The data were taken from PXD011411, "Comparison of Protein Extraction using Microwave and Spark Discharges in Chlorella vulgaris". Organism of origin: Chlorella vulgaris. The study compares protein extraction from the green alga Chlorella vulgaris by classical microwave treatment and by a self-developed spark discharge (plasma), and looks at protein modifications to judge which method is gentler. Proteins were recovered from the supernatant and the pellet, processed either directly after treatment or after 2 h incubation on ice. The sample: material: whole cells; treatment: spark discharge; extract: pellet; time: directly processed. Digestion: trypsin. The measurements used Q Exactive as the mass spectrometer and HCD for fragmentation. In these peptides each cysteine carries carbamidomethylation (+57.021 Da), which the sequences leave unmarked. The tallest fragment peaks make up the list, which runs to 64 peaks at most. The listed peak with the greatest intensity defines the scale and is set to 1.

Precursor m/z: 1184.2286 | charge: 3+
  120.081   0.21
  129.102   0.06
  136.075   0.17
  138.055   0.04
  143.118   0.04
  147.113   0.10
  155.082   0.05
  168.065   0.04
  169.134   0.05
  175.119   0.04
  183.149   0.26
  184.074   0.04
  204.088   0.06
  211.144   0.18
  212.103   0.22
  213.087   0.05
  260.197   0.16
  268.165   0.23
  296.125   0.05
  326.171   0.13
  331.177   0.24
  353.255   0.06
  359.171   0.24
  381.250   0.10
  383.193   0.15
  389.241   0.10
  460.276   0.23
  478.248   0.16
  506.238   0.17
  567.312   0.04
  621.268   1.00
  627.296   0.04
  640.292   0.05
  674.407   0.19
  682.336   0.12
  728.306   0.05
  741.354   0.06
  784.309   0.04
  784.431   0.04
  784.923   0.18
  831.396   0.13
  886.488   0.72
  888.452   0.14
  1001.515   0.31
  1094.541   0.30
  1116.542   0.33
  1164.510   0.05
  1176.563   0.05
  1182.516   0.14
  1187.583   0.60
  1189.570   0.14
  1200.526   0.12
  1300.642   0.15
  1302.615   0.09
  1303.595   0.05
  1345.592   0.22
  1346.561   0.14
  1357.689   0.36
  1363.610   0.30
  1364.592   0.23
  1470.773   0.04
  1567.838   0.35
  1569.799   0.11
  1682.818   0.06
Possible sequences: {"AGEGPVETSGDSLYPGGFFDPLGLADDPDTLAELK": 0.99}
Modified residues: none
Monoisotopic mass: 3549.6675 Da
Precursor mass error: -1.0 ppm
Backbone bonds with an ion: 18 of 34
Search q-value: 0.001
Residues whose order the peaks leave open: A1-E7, S9-L13, P15-F19, P28-D29, T30-L31
Fragment assignments:
621.268 → internal PGGFFD
886.488 → y8
1187.583 → y11
1357.689 → y13
1567.838 → y15
1116.542 → y10
1001.515 → y9
1094.541 → y21(2+)
1363.610 → b14
183.149 → internal PL-CO
359.171 → internal PGGF
460.276 → y4
268.165 → internal PLG
1345.592 → b14-H2O
212.103 → internal PGG
120.081 → immonium F
674.407 → y6
211.144 → internal PL
136.075 → immonium Y
506.238 → internal PGGFF
260.197 → y2
1300.642 → y12
383.193 → internal EGPV
1182.516 → b13-H2O
326.171 → internal PVE
1200.526 → b13
389.241 → y3
147.113 → y1
381.250 → internal PLGL
741.354 → b8
1682.818 → y16
129.102 → y1-H2O
640.292 → b7
155.082 → internal GP
213.087 → internal DP
627.296 → internal PDTLAE
1470.773 → y14
567.312 → internal PLGLAD